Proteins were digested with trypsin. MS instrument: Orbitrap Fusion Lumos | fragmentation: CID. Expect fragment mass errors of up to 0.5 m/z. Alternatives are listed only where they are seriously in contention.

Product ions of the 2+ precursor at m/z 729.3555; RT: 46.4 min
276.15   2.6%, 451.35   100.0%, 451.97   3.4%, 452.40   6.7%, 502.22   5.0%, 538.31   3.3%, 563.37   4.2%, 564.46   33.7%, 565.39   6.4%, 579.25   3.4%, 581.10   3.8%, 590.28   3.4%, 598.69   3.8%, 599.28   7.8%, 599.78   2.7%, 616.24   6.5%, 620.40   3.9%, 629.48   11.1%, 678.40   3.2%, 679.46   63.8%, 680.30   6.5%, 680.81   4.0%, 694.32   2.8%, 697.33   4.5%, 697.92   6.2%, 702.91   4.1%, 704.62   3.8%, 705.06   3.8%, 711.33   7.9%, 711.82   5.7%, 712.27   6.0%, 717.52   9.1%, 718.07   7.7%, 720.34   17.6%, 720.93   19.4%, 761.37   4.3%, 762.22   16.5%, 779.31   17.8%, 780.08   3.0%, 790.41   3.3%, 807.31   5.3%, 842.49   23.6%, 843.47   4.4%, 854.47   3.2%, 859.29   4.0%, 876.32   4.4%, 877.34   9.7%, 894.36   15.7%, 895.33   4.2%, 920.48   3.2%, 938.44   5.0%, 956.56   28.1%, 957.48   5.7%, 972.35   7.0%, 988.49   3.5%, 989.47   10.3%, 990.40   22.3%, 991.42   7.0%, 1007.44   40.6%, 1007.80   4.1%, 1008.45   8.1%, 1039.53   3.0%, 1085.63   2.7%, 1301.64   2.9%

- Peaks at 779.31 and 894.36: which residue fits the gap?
  Observed difference: 115.05. Matching residue: aspartate (D). Residue mass: 115.03.

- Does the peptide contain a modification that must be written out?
  Yes, this peptide carries a TMTpro tag on K10.

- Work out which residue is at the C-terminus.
  It is lysine (K).

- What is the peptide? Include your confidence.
  AEDGENYDIK(+304.21)
P(correct): 99%

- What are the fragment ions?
  y1 = 451.35; y2 = 564.46; y3 = 679.46; y4 = 842.49; y5 = 956.56; y6 = 1085.63; y8²⁺ = 629.48; b5 = 502.22; b6 = 616.24; b7 = 779.31; b8 = 894.36; b9 = 1007.44; b6-NH3 = 599.28; b7-H2O = 761.37; b7-NH3 = 762.22; b8-H2O = 876.32; b8-NH3 = 877.34; b9-H2O = 989.47; b9-NH3 = 990.40; precursor-H2O²⁺ = 720.34; y2+i = 565.39; y3+i = 680.30; y4+i = 843.47; b8+i = 895.33; y5+i = 957.48; b9-NH3+i = 991.42